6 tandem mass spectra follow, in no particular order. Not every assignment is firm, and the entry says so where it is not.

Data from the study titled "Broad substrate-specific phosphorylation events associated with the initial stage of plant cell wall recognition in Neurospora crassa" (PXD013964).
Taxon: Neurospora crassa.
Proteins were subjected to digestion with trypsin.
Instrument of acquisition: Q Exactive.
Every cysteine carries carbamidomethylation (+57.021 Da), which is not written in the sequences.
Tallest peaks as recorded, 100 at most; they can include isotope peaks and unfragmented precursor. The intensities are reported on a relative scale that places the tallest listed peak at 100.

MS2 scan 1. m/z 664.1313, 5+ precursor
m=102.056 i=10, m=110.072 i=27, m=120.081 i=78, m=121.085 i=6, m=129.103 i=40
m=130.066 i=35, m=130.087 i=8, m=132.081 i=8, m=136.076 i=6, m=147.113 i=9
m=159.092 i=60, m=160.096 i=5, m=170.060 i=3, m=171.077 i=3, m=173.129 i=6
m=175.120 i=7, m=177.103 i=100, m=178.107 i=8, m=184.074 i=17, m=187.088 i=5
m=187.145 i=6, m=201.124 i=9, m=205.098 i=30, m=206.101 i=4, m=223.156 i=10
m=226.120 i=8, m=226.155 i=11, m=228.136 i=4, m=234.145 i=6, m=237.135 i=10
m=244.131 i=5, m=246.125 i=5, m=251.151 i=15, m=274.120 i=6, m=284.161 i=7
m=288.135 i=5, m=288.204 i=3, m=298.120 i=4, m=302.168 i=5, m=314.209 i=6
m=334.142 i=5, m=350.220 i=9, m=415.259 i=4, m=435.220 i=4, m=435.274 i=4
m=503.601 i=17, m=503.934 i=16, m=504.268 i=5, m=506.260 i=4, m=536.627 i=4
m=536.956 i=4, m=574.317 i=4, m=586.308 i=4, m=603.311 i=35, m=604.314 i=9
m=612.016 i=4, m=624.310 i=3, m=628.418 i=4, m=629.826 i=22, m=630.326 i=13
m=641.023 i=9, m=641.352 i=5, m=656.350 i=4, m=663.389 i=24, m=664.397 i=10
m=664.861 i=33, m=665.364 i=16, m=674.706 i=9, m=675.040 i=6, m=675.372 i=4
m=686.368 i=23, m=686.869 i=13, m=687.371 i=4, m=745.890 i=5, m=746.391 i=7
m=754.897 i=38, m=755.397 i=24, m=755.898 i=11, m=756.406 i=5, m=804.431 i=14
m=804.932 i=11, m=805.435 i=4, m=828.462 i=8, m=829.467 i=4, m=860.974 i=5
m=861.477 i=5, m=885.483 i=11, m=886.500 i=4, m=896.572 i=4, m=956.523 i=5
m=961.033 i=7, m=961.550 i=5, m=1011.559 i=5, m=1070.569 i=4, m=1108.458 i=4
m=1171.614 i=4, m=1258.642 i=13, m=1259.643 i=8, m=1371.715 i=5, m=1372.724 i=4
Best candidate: GFEWDKEESWTSLLVHLSTNAGPKPAGGSSK isolated at M+1 (0.99)
Assignments: 177.10 -> a2; 120.08 -> immonium F; 159.09 -> immonium W; 129.10 -> y1-18; 754.90 -> y16^2; 603.31 -> y7; 205.10 -> b2; 110.07 -> immonium H; 755.40 -> y16^2 iso1; 686.37 -> y15^2; 629.83 -> y14^2; 503.60 -> y16^3; 503.93 -> y16^3 iso1; 251.15 -> internal HL; 804.43 -> y17^2; 630.33 -> y14^2 iso1; 1258.64 -> y14; 686.87 -> y15^2 iso1; 755.90 -> y16^2 iso2; 804.93 -> y17^2 iso1; 226.16 -> internal PK; 885.48 -> y10; 102.06 -> immonium E; 237.14 -> internal VH; 223.16 -> internal HL-28; 604.31 -> y7 iso1; 201.12 -> internal SL; 147.11 -> y1; 674.71 -> y21^3; 641.02 -> y20^3; 350.22 -> internal LVH; 1259.64 -> y14 iso1; 178.11 -> a2 iso1; 130.09 -> y1-17; 828.46 -> y9; 226.12 -> internal AGP; 961.03 -> y20^2; 746.39 -> y16-17^2; 675.04 -> y21^3 iso1; 121.09 -> immonium F iso1; 173.13 -> internal SL-28; 274.12 -> internal SW; 314.21 -> internal SLL; 234.15 -> y2; 641.35 -> y20^3 iso1; 288.14 -> internal WT; 160.10 -> immonium W iso1; 246.13 -> internal SW-28; 956.52 -> y11; 860.97 -> y18^2; 1371.72 -> y15; 187.09 -> b2-18; 1011.56 -> y21^2; 334.14 -> b3; 244.13 -> internal DK; 745.89 -> y16-18^2; 756.41 -> y16^2 iso3; 861.48 -> y18^2 iso1; 504.27 -> y16^3 iso2; 574.32 -> y18^3; 586.31 -> y13^2; 1108.46 -> b9; 435.22 -> y5; 805.44 -> y17^2 iso2; 536.63 -> y17^3; 1070.57 -> y12; 506.26 -> y6; 829.47 -> y9 iso1; 687.37 -> y15^2 iso2; 206.10 -> b2 iso1; 612.02 -> y19^3; 1171.61 -> y13; 415.26 -> internal TSLL; 1372.72 -> y15 iso1; 675.37 -> y21^3 iso2

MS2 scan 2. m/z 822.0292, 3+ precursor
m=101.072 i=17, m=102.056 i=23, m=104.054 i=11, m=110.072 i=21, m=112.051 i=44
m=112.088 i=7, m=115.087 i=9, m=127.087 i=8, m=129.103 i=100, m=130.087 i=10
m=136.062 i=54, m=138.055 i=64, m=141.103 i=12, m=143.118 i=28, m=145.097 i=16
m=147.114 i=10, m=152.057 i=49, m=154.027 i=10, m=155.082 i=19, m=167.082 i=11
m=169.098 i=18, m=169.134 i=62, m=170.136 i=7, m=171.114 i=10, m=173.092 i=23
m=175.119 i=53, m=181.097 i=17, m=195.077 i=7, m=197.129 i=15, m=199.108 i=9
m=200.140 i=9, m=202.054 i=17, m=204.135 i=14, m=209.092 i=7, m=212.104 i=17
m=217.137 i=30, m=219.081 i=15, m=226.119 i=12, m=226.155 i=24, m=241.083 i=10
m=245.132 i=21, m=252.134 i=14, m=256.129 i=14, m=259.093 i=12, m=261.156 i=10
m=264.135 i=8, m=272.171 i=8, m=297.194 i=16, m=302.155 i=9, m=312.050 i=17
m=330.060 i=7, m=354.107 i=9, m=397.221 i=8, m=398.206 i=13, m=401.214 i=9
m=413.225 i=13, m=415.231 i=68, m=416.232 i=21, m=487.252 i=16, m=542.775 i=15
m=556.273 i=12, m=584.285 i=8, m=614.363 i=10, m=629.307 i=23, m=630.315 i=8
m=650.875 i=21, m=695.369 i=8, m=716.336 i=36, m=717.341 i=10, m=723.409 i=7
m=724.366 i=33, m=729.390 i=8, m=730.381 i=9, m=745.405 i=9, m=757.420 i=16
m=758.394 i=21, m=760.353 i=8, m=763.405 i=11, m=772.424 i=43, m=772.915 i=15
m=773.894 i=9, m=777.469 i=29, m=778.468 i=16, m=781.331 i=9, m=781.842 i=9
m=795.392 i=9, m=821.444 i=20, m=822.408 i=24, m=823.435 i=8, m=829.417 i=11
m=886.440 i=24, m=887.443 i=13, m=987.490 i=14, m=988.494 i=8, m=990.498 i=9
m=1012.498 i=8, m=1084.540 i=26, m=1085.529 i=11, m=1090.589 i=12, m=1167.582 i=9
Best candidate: AM(ox)GSNQAHSGQLT(ph)PTGLSSETHR isolated at M+1 (0.95)
Assignments: 175.12 -> y1; 716.34 -> y6; 1084.54 -> y10; 886.44 -> y8; 629.31 -> y5; 102.06 -> immonium E; 110.07 -> immonium H; 155.08 -> b2-64; 101.07 -> immonium Q; 212.10 -> b3-64; 219.08 -> b2; 542.78 -> y10^2; 987.49 -> y9; 413.23 -> y3; 887.44 -> y8 iso1; 104.05 -> immonium M; 829.42 -> y7; 717.34 -> y6 iso1; 1167.58 -> y11-98; 630.32 -> y5 iso1; 988.49 -> y9 iso1; 112.09 -> immonium R-17

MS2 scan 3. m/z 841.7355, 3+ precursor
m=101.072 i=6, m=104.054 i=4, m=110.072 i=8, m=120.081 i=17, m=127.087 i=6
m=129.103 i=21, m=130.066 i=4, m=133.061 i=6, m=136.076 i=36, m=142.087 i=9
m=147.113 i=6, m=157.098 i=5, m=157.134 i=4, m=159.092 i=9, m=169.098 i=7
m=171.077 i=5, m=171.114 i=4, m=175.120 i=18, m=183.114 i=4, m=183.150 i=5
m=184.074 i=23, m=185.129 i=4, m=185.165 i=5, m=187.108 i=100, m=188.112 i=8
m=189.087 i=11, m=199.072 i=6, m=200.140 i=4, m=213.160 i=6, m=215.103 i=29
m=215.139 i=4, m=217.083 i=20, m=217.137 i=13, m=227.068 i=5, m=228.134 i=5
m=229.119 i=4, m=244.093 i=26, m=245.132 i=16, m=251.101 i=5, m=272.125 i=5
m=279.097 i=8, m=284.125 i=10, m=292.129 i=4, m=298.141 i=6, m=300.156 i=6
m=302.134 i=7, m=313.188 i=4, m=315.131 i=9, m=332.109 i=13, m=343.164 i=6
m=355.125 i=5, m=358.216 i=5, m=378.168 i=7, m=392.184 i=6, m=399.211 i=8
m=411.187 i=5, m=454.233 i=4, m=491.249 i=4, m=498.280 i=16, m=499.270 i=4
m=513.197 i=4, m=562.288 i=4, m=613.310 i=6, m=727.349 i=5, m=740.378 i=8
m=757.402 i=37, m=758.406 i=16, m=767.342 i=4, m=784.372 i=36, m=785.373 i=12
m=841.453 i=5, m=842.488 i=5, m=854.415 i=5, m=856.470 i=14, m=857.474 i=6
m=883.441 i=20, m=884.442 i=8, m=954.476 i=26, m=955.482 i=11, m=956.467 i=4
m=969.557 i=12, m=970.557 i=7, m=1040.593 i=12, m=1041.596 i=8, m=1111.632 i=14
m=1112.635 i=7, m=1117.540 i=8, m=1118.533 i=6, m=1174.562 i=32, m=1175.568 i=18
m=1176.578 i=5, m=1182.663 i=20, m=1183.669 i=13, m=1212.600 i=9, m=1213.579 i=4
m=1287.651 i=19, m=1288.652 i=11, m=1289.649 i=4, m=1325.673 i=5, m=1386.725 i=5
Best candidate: DVSEDQALDYVLGYAVGNDVSHR isolated at M+1 (0.98)
Assignments: 187.11 -> a2; 136.08 -> immonium Y; 784.37 -> y7; 1174.56 -> y11; 215.10 -> b2; 954.48 -> y9; 244.09 -> internal DQ; 129.10 -> internal VG-28; 883.44 -> y8; 217.08 -> internal SE; 1287.65 -> y12; 1175.57 -> y11 iso1; 175.12 -> y1; 498.28 -> y4; 332.11 -> internal SED; 785.37 -> y7 iso1; 1288.65 -> y12 iso1; 955.48 -> y9 iso1; 189.09 -> internal SE-28; 284.13 -> b3-18; 315.13 -> internal DQA; 279.10 -> internal DY; 1117.54 -> y10; 884.44 -> y8 iso1; 399.21 -> y3; 188.11 -> a2 iso1; 110.07 -> immonium H; 378.17 -> internal DYV; 302.13 -> b3; 392.18 -> internal LDY; 300.16 -> internal ALD; 213.16 -> internal VL; 613.31 -> y5; 101.07 -> immonium Q; 199.07 -> internal SE-18; 727.35 -> y6; 185.17 -> internal VL-28; 1386.73 -> y13; 228.13 -> internal AVG; 1176.58 -> y11 iso2; 251.10 -> internal DY-28; 157.10 -> internal VG; 1289.65 -> y12 iso2; 185.13 -> internal AL; 229.12 -> internal LD; 491.25 -> internal LDYV; 157.13 -> internal AL-28; 171.11 -> internal LG; 292.13 -> internal GYA; 313.19 -> internal QAL; 767.34 -> y7-17

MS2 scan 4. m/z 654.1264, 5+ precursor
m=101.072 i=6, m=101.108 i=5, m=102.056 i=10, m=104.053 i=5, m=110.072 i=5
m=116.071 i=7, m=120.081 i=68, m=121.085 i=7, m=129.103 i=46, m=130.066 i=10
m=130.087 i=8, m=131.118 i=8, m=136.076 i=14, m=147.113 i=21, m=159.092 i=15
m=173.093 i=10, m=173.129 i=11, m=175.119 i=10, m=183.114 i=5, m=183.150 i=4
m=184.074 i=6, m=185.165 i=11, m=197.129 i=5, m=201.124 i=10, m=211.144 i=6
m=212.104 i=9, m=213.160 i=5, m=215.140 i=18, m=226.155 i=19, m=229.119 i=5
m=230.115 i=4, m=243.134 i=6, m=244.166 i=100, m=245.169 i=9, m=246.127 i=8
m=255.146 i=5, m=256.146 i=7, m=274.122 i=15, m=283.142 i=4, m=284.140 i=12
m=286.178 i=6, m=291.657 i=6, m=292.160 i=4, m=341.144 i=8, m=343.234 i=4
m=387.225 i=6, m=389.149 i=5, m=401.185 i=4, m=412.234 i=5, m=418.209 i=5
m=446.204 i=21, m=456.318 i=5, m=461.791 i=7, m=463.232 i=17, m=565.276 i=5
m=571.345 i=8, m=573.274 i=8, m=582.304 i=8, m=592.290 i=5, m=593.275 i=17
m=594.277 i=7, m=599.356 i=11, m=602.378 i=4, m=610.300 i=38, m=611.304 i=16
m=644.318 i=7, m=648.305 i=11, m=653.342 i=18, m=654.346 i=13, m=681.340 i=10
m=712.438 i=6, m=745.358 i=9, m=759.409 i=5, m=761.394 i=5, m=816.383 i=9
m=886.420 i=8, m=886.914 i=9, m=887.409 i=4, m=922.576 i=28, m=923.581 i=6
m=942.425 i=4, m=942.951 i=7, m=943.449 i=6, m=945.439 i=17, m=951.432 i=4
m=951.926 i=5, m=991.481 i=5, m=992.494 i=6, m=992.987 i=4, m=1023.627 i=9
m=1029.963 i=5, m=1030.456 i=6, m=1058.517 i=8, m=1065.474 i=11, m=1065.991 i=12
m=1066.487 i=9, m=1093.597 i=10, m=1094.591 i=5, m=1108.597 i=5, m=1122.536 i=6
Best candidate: KYGNFAAGTEPWKEYGRPNDWNIDLVPK isolated at M+1 (0.65) / KYGNFAAGTEPWKEYGRPN(deam)DWNIDLVPK (0.15) / KYGNFAAGTEPWKEYGRPNDWN(deam)IDLVPK (0.10)
Assignments (first sequence): 244.17 -> y2; 120.08 -> immonium F; 129.10 -> y1-18; 610.30 -> b5; 446.20 -> b4-17; 147.11 -> y1; 226.16 -> y2-18; 653.34 -> a6; 593.28 -> b5-17; 463.23 -> b4; 611.30 -> b5 iso1; 159.09 -> immonium W; 136.08 -> immonium Y; 654.35 -> a6 iso1; 102.06 -> immonium E; 681.34 -> b6; 245.17 -> y2 iso1; 212.10 -> internal AGT-18; 130.09 -> y1-17; 582.30 -> a5; 571.35 -> y5; 594.28 -> b5-17 iso1; 121.09 -> immonium F iso1; 286.18 -> y5^2; 592.29 -> b5-18; 101.11 -> a1; 412.23 -> internal PWK; 456.32 -> y4; 343.23 -> y3; 230.12 -> internal AGT

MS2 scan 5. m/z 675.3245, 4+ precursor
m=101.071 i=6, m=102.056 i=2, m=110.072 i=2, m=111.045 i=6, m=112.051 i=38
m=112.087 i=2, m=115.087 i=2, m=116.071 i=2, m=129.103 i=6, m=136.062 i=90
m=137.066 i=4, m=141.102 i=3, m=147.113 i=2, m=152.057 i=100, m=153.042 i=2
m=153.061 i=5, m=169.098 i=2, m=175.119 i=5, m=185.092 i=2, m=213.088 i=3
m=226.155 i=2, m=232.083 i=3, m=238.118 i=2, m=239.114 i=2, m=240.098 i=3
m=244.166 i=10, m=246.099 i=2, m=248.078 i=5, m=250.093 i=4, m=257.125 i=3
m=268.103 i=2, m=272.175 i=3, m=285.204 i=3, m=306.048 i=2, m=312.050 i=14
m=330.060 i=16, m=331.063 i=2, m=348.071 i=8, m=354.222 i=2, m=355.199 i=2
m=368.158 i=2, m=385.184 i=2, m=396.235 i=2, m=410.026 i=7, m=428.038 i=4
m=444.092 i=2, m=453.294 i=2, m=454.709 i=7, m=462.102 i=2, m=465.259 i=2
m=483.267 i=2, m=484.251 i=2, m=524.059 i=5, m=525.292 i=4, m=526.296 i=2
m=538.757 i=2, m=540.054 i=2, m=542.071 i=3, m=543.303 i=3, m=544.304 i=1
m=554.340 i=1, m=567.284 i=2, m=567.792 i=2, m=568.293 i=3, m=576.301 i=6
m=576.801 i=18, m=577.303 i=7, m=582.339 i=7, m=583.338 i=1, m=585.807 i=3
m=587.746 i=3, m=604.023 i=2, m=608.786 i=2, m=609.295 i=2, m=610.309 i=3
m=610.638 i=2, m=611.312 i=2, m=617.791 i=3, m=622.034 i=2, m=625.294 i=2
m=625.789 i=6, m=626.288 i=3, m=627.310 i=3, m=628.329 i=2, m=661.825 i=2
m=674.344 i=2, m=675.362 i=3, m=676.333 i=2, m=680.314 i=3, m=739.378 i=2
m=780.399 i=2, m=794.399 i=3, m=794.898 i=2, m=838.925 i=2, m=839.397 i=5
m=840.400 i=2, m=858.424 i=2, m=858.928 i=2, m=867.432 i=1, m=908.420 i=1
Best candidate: RKS(ph)VEPDENERPPAQQQQQQPK isolated at M+1 (0.90)
Assignments: 244.17 -> y2; 582.34 -> b5-98; 129.10 -> y1-18; 101.07 -> immonium Q; 794.40 -> b14-98^2; 285.20 -> b2; 680.31 -> b5; 354.22 -> b3-98; 112.09 -> immonium R-17; 147.11 -> y1; 226.16 -> y2-18; 858.93 -> b15-98^2 iso1; 858.42 -> b15-98^2; 453.29 -> b4-98; 794.90 -> b14-98^2 iso1; 604.02 -> y20^4; 355.20 -> y3-17; 102.06 -> immonium E; 661.83 -> b11-98^2; 739.38 -> y6-17; 838.93 -> y14^2; 867.43 -> y7-17; 583.34 -> b5-98 iso1

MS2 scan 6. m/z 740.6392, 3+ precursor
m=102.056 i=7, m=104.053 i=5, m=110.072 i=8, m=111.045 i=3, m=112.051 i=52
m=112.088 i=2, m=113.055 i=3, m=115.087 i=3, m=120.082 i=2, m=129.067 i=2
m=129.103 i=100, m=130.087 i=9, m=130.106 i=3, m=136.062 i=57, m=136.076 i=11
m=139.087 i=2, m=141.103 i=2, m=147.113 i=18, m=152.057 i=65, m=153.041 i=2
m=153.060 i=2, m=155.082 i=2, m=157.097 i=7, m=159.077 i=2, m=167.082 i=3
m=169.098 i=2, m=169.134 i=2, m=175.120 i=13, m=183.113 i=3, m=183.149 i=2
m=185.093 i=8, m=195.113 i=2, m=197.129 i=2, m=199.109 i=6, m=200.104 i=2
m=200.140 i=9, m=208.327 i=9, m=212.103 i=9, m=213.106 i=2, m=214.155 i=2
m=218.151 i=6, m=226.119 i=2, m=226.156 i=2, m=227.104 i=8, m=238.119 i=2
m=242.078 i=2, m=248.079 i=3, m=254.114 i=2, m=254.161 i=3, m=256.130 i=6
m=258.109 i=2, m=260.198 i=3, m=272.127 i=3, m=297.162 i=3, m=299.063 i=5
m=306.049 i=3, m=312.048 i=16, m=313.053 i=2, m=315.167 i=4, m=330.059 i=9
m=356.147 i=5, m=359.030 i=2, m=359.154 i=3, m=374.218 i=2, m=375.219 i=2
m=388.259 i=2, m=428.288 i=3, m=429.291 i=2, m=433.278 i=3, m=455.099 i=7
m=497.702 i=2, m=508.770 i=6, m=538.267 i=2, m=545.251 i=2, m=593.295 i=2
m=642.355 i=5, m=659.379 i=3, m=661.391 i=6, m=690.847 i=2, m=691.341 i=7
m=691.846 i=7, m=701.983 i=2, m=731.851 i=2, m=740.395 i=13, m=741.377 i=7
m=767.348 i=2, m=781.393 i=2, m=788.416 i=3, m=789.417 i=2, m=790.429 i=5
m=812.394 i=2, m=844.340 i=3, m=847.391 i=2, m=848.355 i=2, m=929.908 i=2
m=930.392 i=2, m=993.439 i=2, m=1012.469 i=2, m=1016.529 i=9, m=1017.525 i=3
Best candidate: AKDDAEDS(ph)DEM(ox)KEAAEQLK isolated at M+1 (0.80) / something else (0.20)
Assignments: 129.10 -> y1-18; 147.11 -> y1; 130.09 -> y1-17; 200.14 -> b2; 102.06 -> immonium E; 104.05 -> immonium M; 642.36 -> y6-17; 315.17 -> b3; 183.11 -> b2-17; 788.42 -> y7; 260.20 -> y2; 659.38 -> y6; 130.11 -> y1-18 iso1; 388.26 -> y3; 789.42 -> y7 iso1